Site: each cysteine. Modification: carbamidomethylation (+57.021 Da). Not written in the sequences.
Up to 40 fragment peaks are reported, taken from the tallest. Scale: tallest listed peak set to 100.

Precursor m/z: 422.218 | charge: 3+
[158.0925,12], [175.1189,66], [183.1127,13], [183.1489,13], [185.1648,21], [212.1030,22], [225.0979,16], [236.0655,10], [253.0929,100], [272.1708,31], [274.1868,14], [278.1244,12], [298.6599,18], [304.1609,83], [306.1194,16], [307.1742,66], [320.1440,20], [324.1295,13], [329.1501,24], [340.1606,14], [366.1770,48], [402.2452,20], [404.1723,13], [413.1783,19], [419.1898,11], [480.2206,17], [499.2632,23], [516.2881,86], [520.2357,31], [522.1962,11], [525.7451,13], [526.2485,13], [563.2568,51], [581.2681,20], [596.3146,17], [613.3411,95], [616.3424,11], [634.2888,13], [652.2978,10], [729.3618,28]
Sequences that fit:
  DHIGGTAPNQVR	very strong, 99%
Mods: none
Formula: C52H85N19O18
Backbone bonds with an ion: 10 of 11
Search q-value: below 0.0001
From protein: Argininosuccinate lyase (argH, P50987)
Location: 440-451
Stretches of unproven order: D1-H2
Marked peaks: 175.1189: y1, 274.1868: y2, 402.2452: y3, 516.2881: y4, 613.3411: y5, 307.1742: y5^2+, 253.0929: b2, 366.1770: b3, 212.1030: b4^2+, 480.2206: b5, 581.2681: b6, 652.2978: b7, 158.0925: y1-NH3, 499.2632: y4-NH3, 596.3146: y5-NH3, 298.6599: y5-NH3^2+, 563.2568: b6-H2O, 634.2888: b7-H2O, 225.0979: a2, 340.1606: PNQ internal

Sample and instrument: Sample: Pseudomonas aeruginosa PAO1. Protease used: trypsin. MS instrument: Q Exactive.